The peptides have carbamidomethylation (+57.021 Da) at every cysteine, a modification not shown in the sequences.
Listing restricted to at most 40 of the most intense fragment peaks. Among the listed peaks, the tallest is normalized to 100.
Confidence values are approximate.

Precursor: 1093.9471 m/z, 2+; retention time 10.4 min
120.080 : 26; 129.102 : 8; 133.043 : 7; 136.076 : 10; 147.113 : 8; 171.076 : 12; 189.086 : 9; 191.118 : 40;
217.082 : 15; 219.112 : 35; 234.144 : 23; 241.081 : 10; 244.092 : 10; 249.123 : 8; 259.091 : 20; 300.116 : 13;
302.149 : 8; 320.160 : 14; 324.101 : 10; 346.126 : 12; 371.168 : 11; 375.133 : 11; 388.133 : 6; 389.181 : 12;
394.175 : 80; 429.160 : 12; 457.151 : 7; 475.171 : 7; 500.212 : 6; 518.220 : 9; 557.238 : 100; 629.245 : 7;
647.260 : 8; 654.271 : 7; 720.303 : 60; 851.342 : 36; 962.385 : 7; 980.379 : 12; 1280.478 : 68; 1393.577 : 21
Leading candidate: AFTSEEELGENEMYYCSK
Match confidence: 99%
Chemical formula: C93H135N21O36S2; Mass error: -1.1 ppm; Share of listed intensity explained: 81%; Backbone bonds with an ion: 10 of 17; Stretches of unproven order: A1-F2, S4-E7, L8-N11
Peaks accounted for:
120.080 : 26 immonium F; 129.102 : 8 y1-H2O; 133.043 : 7 immonium C(cam); 136.076 : 10 immonium Y; 147.113 : 8 y1; 171.076 : 12 int TS-H2O; 189.086 : 9 int TS; 191.118 : 40 a2;
217.082 : 15 int SE; 219.112 : 35 b2; 234.144 : 23 y2; 241.081 : 10 int EE-H2O; 244.092 : 10 int EN; 249.123 : 8 int FT; 259.091 : 20 int EE; 300.116 : 13 unassigned;
302.149 : 8 b3-H2O; 320.160 : 14 b3; 324.101 : 10 int YC; 346.126 : 12 int SEE; 371.168 : 11 unassigned; 375.133 : 11 int NEM; 388.133 : 6 int EEE; 389.181 : 12 b4-H2O;
394.175 : 80 y3; 429.160 : 12 unassigned; 457.151 : 7 unassigned; 475.171 : 7 unassigned; 500.212 : 6 unassigned; 518.220 : 9 b5-H2O; 557.238 : 100 y4; 629.245 : 7 unassigned;
647.260 : 8 b6-H2O; 654.271 : 7 unassigned; 720.303 : 60 y5; 851.342 : 36 y6; 962.385 : 7 unassigned; 980.379 : 12 y7; 1280.478 : 68 unassigned; 1393.577 : 21 y11

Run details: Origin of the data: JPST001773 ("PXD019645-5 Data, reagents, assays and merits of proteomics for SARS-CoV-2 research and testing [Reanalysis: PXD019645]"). The peptides result from digestion with trypsin. Instrument for these spectra: Orbitrap Fusion Lumos.